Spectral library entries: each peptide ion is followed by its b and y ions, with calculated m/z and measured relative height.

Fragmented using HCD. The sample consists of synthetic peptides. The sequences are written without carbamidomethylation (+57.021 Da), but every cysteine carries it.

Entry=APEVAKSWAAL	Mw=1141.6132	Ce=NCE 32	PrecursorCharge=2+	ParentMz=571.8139
# Mass	intensity %	ion
536.295	100	y10++
203.139	72	y2
169.097	65	b2
132.102	64	y1
298.140	64	b3
746.420	62	y7
845.488	54	y8
974.531	49	y9
397.208	41	b4
940.489	41	b9
470.748	29	b9++
468.245	23	b5
675.382	23	y6
869.452	21	b8
1011.526	18	b10
435.229	16	b8++
596.340	13	b6
683.372	13	b7
274.176	6	y3
506.267	5	b10++
1071.583	5	y10
460.255	4	y4
547.287	4	y5

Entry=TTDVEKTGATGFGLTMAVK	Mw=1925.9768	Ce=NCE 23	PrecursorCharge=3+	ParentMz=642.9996
# Mass	intensity %	ion
862.948	100	y17++
203.103	32	b2
719.412	32	y7
755.900	21	y15++
805.435	17	y16++
923.502	11	y9
866.480	10	y8
549.307	9	y5
433.744	7	y8++
531.259	7	b11++
903.442	7	b9
318.130	6	b3
633.304	6	b13++
662.391	6	y6
913.472	6	y18++
1061.511	6	b11
417.198	5	b4
512.778	5	y10++
691.379	5	y14++
546.241	4	b5
604.793	4	b12++
147.113	3	y1
448.259	3	y4
462.255	3	y9++
502.748	3	b10++
1004.490	3	b10
1024.550	3	y10
740.370	2	b15++
832.405	1	b8

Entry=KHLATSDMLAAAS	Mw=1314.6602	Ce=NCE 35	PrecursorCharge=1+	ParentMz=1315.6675
# Mass	intensity %	ion
997.514	100	b9
1068.551	96	b10
884.429	88	b8
1139.588	79	b11
753.389	70	b7
450.282	62	b4
379.245	57	b3
1210.625	56	b12
266.161	50	b2
551.330	34	b5
638.362	21	b6
1187.573	11	y12

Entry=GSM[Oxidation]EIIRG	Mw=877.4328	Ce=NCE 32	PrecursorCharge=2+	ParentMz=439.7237
# Mass	intensity %	ion
587.351	100	y5
458.309	55	y4
345.224	51	y3
232.140	22	y2
734.387	15	y6
145.061	9	b2
367.697	8	y6++
292.096	5	b3
421.139	5	b4
534.223	2	b5

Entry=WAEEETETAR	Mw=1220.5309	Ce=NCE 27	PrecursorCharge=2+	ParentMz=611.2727
# Mass	intensity %	ion
964.422	100	y8
258.124	66	b2
1035.459	51	y9
835.379	50	y7
577.294	49	y5
706.337	38	y6
387.166	19	b3
476.246	19	y4
347.204	18	y3
175.119	7	y1
246.156	7	y2
516.209	7	b4
645.251	3	b5
482.715	2	y8++

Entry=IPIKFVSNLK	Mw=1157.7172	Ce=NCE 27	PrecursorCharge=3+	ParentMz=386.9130
# Mass	intensity %	ion
523.324	100	y9++
835.504	58	y7
707.409	53	y6
418.255	29	y7++
211.144	24	b2
461.272	22	y4
560.340	18	y5
474.797	13	y8++
948.588	9	y8
147.113	8	y1
260.197	4	y2
374.240	4	y3
899.535	3	b8

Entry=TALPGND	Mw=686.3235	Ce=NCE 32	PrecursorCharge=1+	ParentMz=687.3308
# Mass	intensity %	ion
402.162	100	y4
248.088	13	y2
515.246	10	y5
305.109	9	y3
173.092	6	b2